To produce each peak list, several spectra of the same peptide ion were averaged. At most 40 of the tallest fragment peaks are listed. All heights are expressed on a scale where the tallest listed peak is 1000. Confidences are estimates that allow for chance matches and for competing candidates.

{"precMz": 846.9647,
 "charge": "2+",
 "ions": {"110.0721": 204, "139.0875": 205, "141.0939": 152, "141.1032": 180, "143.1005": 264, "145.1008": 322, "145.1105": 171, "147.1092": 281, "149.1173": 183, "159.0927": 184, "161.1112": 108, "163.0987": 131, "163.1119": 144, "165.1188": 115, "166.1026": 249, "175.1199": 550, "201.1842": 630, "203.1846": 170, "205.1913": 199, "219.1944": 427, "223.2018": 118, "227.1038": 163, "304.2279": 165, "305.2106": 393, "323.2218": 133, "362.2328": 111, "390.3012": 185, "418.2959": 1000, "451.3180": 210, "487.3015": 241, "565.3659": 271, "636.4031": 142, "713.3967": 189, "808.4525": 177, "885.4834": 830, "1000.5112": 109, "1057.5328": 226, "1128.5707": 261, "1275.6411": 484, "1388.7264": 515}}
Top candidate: (itraq8)-LFAGN(deam)ATPELAQR 99%
PTMs: an iTRAQ 8-plex tag on the N-terminus and deamidation on N5; Calculated monoisotopic mass: 1691.9149 Da; Intensity explained: 48%; Backbone bonds with an ion: 8 of 12; Protein: Ribose-phosphate pyrophosphokinase (prs, P0A717); Species: Escherichia coli
Fragment ions:
y1: 175.1199
y4: 487.3015
y6: 713.3967
y8: 885.4834
y9: 1000.5112
y10: 1057.5328
y11: 1128.5707
y12: 1275.6411
b1: 418.2959
b2: 565.3659
b3: 636.4031
b5: 808.4525
a1: 390.3012
int PE: 227.1038
whole tag: 305.2106

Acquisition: This one is from Escherichia coli. Method used for fragmentation: HCD.